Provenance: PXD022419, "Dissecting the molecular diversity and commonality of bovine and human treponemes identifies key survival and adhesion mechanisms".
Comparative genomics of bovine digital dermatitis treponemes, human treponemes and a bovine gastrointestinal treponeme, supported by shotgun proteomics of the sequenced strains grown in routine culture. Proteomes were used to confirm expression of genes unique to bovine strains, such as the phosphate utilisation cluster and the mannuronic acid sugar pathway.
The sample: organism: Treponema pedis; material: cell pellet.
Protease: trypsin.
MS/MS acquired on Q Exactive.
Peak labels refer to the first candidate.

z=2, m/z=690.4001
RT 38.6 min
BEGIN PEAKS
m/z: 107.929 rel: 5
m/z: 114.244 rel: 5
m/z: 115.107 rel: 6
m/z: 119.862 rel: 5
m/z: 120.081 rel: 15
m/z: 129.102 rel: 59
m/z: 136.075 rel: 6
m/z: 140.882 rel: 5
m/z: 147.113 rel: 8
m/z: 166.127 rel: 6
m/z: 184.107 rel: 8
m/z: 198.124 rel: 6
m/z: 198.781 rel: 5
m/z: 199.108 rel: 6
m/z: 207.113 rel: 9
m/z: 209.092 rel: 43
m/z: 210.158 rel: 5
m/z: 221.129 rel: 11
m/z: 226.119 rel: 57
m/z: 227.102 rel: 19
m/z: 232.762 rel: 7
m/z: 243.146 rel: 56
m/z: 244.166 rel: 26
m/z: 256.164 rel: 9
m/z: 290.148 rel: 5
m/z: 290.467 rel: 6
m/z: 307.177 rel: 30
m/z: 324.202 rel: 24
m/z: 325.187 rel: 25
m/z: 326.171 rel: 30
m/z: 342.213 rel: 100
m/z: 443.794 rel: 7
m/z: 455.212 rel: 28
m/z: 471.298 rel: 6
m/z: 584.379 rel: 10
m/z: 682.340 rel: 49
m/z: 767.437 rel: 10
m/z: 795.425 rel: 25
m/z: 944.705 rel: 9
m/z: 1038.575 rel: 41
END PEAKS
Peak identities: 129.102 [y1-18] | 147.113 [y1] | 199.108 [int. PE-28] | 209.092 [int. PE-18] | 226.119 [b2-17] | 227.102 [int. PE] | 243.146 [b2] | 244.166 [y2] | 324.202 [b3-18] | 325.187 [b3-17] | 326.171 [int. VPE] | 342.213 [b3] | 455.212 [int. PEVE] | 471.298 [y4] | 584.379 [y5] | 682.340 [int. PEVELN] | 1038.575 [y9]
Proposed peptide: NKVPEVELNIPK
Probability: 99%
Modified residues: none; Chemical formula: C62H106N16O19; Calculated monoisotopic mass: 1378.7820 Da; Precursor mass error: +2.6 ppm; Bond coverage: 6 of 11; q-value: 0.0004; From protein: Probable cytosol aminopeptidase (pepA, S5ZYP5); Location: 83-94; Residues whose order the peaks leave open: N1-K2, P4-E7, N9-I10